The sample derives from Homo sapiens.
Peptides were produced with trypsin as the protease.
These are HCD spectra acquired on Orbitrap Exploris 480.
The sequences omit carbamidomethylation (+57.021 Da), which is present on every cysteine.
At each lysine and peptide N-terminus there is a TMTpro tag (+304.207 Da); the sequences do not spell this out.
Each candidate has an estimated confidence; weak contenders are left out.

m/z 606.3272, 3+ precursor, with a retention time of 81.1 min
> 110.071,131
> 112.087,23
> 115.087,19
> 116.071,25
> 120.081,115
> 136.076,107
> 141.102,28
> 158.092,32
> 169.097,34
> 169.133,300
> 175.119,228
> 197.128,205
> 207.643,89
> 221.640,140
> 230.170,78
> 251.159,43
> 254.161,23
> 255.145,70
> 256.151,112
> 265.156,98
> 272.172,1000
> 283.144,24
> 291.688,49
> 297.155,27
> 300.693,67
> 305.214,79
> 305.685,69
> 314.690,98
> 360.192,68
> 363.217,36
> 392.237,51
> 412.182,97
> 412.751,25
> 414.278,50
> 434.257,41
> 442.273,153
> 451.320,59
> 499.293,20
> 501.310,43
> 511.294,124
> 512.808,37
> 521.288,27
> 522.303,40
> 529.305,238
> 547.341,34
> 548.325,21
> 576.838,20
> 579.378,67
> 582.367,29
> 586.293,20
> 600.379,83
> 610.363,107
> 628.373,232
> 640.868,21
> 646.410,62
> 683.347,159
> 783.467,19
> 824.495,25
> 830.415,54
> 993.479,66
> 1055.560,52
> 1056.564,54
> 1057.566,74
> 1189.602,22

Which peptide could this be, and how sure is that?
HSVPVYFPAQDPR
Assignment confidence: 99%
Runners-up: nothing close

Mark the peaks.
272.172 = y(2), 169.133 = internal VP-CO, 529.305 = b(2), 628.373 = b(3), 175.119 = y(1), 197.128 = internal VP, 683.347 = y(6), 442.273 = b(1), 221.640 = b(1)++, 110.071 = H immonium, 511.294 = b(2)-H2O, 120.081 = F immonium, 256.151 = b(2)-H2O++, 136.076 = Y immonium, 610.363 = b(3)-H2O, 265.156 = b(2)++, 314.690 = b(3)++, 412.182 = internal PAQD, 600.379 = a(3), 305.214 = tag ion, 255.145 = y(2)-NH3, 305.685 = b(3)-H2O++, 360.192 = internal PVY, 993.479 = y(8), 830.415 = y(7), 414.278 = a(1), 501.310 = a(2), 363.217 = b(4)++, 169.097 = internal PA, 158.092 = y(1)-NH3, 141.102 = internal PA-CO, 297.155 = internal PAQ, 824.495 = b(5), 412.751 = b(5)++, 254.161 = y(2)-H2O, 112.087 = R-NH3 immonium, 1189.602 = y(10), 586.293 = y(5)

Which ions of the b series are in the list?
b1, b2, b3, b4 and b5.

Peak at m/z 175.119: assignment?
Ion: y(1). m/z: 175.119. Corresponds to the last residue (R), charge 1+.

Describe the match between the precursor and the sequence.
Calc. m/z 606.3270, error +0.3 ppm.

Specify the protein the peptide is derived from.
Arylsulfatase B (ARSB, P15848), residues 508 to 520.